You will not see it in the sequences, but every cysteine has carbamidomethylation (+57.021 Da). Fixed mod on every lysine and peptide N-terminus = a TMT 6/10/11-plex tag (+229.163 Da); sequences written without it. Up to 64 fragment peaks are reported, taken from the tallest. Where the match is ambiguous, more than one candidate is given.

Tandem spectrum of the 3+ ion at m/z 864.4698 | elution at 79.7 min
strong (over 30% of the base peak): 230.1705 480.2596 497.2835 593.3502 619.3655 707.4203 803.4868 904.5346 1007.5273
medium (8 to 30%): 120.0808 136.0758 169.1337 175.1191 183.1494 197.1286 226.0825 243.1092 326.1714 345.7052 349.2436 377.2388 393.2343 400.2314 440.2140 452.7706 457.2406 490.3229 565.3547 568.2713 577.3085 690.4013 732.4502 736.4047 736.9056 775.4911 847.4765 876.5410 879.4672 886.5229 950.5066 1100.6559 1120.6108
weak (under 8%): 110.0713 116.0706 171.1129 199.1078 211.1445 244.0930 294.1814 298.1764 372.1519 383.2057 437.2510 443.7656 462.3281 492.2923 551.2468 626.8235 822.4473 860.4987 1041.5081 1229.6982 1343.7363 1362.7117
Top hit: YSLPITPVENQLGAGDPLPPQR
Confidence: secure, 99%
PTMs: only the fixed ones
Elemental formula: C114[13C]4H188N29[15N]O35
Calculated monoisotopic mass: 2590.3958 Da
Mass error: -3.2 ppm
Explained intensity: 73%
Cleavages seen: 17 of 21
From protein: PRC-barrel domain-containing protein (Synpcc7942_2044, Q31LJ5)
Position in protein: 192-213
Stretches of unproven order: S2-L3, P7-V8, P17-L18, P20-Q21
Fragment ions: 136.0758: immonium Y; 169.1337: int. PV-CO; 171.1129: int. LG; 175.1191: y1; 183.1494: int. LP-CO; 197.1286: int. PV; 199.1078: int. TP; 211.1445: int. LP; 226.0825: int. EN-H2O; 230.1705: intact tag; 243.1092: int. NQ; 244.0930: int. EN; 298.1764: int. SLP; 326.1714: int. PVE; 372.1519: int. ENQ; 383.2057: y3-NH3; 393.2343: b1; 400.2314: y3; 440.2140: int. PVEN; 497.2835: y4; 565.3547: a3; 568.2713: int. PVENQ; 593.3502: b3; 690.4013: b4; 707.4203: y6; 775.4911: a5; 803.4868: b5; 822.4473: y7; 876.5410: a6; 879.4672: y8; 886.5229: b6-H2O; 904.5346: b6; 950.5066: y9; 1007.5273: y10; 1100.6559: b8; 1120.6108: y11; 1229.6982: b9; 1343.7363: b10; 1362.7117: y13

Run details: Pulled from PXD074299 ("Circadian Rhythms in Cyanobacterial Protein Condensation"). The analysed material came from Synechococcus elongatus PCC 7942 = FACHB-805. Sample conditions: strain: PCC 7942; time: dawn; extract: soluble supernatant fraction. Peptides were produced with trypsin as the protease. For these measurements the instrument was Orbitrap Fusion Lumos and fragmentation was done by HCD.